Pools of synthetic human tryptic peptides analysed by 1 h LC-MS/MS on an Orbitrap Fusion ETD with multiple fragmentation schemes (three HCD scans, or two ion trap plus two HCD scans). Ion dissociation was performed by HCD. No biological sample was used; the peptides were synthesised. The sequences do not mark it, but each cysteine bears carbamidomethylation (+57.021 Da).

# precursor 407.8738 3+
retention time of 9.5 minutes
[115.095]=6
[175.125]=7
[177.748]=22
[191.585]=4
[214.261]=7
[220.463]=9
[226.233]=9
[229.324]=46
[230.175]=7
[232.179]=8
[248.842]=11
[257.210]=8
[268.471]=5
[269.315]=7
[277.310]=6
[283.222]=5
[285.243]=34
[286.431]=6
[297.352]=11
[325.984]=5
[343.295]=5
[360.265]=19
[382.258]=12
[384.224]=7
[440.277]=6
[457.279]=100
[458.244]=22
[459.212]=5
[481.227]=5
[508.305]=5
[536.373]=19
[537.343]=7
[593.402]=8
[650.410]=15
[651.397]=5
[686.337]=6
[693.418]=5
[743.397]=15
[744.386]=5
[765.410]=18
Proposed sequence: GRAPPGGGDPQGR (0.60); or something else (0.40)
Fragment matches: none made